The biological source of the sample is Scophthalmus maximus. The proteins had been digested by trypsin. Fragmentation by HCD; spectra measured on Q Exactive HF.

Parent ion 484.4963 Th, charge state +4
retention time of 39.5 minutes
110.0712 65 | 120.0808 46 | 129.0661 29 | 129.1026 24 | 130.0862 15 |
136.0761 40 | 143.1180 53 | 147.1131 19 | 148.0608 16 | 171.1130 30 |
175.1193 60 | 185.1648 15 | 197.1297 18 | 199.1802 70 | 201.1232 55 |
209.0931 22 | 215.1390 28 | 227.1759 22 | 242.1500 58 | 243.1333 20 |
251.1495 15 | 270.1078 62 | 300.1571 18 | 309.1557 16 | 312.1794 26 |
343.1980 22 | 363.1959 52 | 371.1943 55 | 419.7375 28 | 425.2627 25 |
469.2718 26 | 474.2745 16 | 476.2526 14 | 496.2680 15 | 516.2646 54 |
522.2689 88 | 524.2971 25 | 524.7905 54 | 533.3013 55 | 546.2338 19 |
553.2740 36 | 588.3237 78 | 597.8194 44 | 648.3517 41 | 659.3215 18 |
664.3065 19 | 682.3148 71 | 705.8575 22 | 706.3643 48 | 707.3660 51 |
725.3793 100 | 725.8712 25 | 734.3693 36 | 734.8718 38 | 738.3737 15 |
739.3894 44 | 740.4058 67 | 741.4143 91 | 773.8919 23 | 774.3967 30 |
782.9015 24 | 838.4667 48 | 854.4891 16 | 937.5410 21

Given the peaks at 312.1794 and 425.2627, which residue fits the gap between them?
gap=113.0833; residue=leucine or isoleucine (L/I); residue mass=113.0841

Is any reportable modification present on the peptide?
No.

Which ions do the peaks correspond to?
175.1193 is y1, 312.1794 is y2, 425.2627 is y3, 588.3237 is y4, 725.3793 is y5, 363.1959 is y5²⁺, 838.4667 is y6, 419.7375 is y6²⁺, 937.5410 is y7, 469.2718 is y7²⁺, 533.3013 is y8²⁺, 597.8194 is y9²⁺, 648.3517 is y10²⁺, 705.8575 is y11²⁺, 734.3693 is y12²⁺, 782.9015 is y13²⁺, 522.2689 is y13³⁺, 129.0661 is b2, 242.1500 is b3, 371.1943 is b4, 524.7905 is y8-NH3²⁺, 773.8919 is y13-H2O²⁺, 774.3967 is y13-NH3²⁺, 343.1980 is a4, 143.1180 is GL-CO internal, 171.1130 is GL internal, 215.1390 is LE-CO internal, 243.1333 is LE internal, 251.1495 is IH internal, 270.1078 is PGD internal, 300.1571 is GLE internal, 110.0712 is imm H, 136.0761 is imm Y, 734.8718 is y12²⁺ 13C

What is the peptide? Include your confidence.
AGLEPGDTEQVIHYLHR
Match confidence: 99%

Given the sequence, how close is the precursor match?
The theoretical value, m/z 484.4984, yields a relative error of -4.4 ppm.

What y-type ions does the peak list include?
y1, y2, y3, y4, y5, y6, y7, y8, y9, y10, y11, y12 and y13.